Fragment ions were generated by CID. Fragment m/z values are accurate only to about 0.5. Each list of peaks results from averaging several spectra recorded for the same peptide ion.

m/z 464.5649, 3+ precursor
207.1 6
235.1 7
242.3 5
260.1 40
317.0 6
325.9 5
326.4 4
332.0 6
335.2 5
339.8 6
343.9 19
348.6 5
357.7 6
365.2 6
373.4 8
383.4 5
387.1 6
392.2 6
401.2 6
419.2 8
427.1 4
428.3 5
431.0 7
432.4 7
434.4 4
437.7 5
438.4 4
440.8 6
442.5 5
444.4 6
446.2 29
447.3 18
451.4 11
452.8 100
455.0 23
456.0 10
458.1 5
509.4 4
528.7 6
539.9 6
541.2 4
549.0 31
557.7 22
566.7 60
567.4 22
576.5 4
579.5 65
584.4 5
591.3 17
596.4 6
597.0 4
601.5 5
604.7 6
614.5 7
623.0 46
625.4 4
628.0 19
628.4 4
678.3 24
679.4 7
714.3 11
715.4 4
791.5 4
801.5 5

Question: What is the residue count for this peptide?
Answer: Its length is 12 residues.

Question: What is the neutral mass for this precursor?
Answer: The expression (m/z − 1.00728) × 3 evaluates to 1390.673 Da.

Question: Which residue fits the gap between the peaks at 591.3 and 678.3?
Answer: The separation is 87.0, consistent with serine (S) at residue mass 87.0.

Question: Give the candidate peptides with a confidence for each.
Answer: FSTHQLSSEDIK
Assignment confidence: near certain
Could also be: none found

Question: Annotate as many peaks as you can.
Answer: 579.5: y10++; 566.7: b10++; 623.0: y11++; 260.1: y2; 678.3: y6; 557.7: b10-H2O++; 591.3: y5; 714.3: b6; 451.4: y8-H2O++; 679.4: y6 iso1; 235.1: b2; 401.2: b7++; 357.7: b6++; 528.7: y9++; 207.1: a2; 715.4: b6 iso1